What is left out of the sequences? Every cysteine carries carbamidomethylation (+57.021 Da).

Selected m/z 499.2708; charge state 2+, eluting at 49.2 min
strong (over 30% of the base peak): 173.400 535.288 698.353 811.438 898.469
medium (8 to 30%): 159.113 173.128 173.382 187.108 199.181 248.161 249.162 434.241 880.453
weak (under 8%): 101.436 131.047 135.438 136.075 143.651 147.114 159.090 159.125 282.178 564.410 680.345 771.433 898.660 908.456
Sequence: VSLYTWTK
Posterior probability: 0.99
PTMs: none
Elemental formula: C48H72N10O13
Monoisotopic mass: 996.5280 Da
Explained intensity: 75%
Measured neutral mass: 996.527 Da
Assignments: y7 898.47 | y6 811.44 | y5 698.35 | y4 535.29 | a2 159.11 | b2 187.11 | y3 434.24 | y2 248.16 | y7-H2O 880.45 | y5-H2O 680.35 | immonium W 159.09 | y1 147.11 | immonium Y 136.08

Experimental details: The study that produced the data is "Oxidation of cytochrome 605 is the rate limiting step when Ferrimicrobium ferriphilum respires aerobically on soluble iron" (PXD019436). The analysed material came from Ferrimicrobium acidiphilum DSM 19497. Sample conditions: run type: fraction series; strain: DSM 19497; material: cells; fraction: basic reverse phase fraction 12. Digestion enzyme: trypsin. The measurements used Orbitrap Fusion as the mass spectrometer and HCD for fragmentation.